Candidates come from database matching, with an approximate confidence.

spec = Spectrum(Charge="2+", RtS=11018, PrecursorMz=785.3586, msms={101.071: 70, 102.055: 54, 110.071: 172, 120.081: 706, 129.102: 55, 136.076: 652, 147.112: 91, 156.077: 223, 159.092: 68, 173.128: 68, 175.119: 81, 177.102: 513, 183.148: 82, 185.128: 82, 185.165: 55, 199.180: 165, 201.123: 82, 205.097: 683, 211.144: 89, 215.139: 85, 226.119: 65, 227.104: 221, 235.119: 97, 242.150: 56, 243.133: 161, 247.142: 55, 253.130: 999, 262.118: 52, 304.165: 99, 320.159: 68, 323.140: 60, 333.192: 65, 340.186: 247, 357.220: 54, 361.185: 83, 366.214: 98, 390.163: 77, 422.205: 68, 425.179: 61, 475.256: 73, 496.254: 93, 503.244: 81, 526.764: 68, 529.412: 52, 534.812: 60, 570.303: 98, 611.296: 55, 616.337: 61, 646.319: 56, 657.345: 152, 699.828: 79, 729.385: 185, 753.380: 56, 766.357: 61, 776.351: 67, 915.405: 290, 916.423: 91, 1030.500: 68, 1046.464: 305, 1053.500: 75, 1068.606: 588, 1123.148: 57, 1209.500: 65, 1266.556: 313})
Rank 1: GFVGYMEESGFLPH (confidence 0.99)
Modified residues: none | Theoretical neutral mass: 1568.6970 Da | Error: +3.6 ppm | Explained intensity: 60% | Bonds covered: 10 of 13 | Measured neutral mass: 1568.703 Da
Matched peaks: y(1) 156.08 | y(2) 253.13 | y(3) 366.21 | y(5) 570.30 | y(6) 657.35 | y(8) 915.41 | y(9) 1046.46 | y(11) 1266.56 | b(2) 205.10 | b(3) 304.17 | b(4) 361.19 | y(2)-H2O 235.12 | a(2) 177.10 | a(4) 333.19 | prec-H2O++ 776.35 | internal-LP-CO 183.15 | internal-LP 211.14 | internal-FV 247.14 | internal-VGY 320.16 | immonium E 102.06 | immonium H 110.07 | immonium F 120.08 | immonium Y 136.08

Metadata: Derived from Homo sapiens. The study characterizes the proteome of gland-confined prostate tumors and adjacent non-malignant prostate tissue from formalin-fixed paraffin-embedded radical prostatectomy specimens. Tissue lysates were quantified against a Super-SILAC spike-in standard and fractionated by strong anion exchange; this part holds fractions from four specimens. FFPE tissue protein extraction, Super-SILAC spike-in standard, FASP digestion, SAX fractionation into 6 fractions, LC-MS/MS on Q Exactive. Experimental condition: material: prostate tissue (FFPE); method: Super-SILAC spike-in, Q Exactive; extract: whole cell protein extract, FASP, SAX fractionated. The fragments were produced by HCD.